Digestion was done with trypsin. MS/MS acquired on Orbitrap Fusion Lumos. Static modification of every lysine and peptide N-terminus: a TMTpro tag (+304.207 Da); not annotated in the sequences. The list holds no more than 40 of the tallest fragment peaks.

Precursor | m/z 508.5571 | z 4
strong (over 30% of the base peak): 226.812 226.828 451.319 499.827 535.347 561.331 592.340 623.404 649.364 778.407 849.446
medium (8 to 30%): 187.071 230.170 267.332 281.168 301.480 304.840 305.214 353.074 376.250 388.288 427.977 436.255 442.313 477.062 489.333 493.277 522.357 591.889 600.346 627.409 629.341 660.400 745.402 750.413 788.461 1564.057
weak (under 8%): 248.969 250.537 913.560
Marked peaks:
y1 +K: 451.319
y2(2+) +K: 442.313
y3(2+) +D: 499.827
y4(2+) +A: 535.347
y5(2+) +I: 591.889
y6(2+) +A: 627.409
b1 +M: 436.255
b2 +G: 493.277
b3 +V: 592.340
b4 +G: 649.364
b5 +E: 778.407
b6 +A: 849.446
a5: 750.413
internal GE: 187.071
intact tag: 305.214
Leading candidate: MGVGEAIADKK [very strong]
Modifications: only the fixed ones; Share of listed intensity explained: 50%; Bond coverage: 10 of 10; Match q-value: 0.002; Precursor neutral mass: 2030.199 Da; Peptide ends: one end was not made by the enzyme; Residues whose order the peaks leave open: none